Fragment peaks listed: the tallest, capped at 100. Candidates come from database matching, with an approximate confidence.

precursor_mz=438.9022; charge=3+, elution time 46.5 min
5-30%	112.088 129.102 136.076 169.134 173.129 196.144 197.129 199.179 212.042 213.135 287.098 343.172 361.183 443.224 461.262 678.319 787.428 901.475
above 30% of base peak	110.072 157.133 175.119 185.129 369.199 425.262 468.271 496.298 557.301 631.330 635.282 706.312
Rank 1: DRAYEAIAHIR, probability 99%
Chemical formula: C57H91N19O17
Explained intensity: 58%
Bond coverage: 6 of 10
Protein match: Phosphoribosylamine--glycine ligase (purD, A0A4Y4B4H3)
Observed mass: 1313.685 Da
Residues the ladder does not order: D1-A3, Y4-E5, H9-I10
Assignments: 110.072 -> immonium H; 112.088 -> immonium R-NH3; 136.076 -> immonium Y; 157.133 -> internal-AI-CO; 175.119 -> y1+; 185.129 -> internal-AI; 213.135 -> y3++; 343.172 -> b3+; 425.262 -> y3+; 496.298 -> y4+; 635.282 -> b5+; 678.319 -> a6+; 706.312 -> b6+

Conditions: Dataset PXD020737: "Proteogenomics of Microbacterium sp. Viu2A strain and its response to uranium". Source organism: Microbacterium sp. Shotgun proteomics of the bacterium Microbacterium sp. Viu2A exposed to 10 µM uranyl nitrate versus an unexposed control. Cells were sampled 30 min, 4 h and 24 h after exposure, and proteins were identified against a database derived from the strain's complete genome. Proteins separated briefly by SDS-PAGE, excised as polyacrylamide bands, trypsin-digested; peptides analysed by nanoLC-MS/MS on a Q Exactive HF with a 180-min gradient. The sample: strain: Viu2A. The protein sample was treated with trypsin for digestion. Source instrument: Q Exactive HF.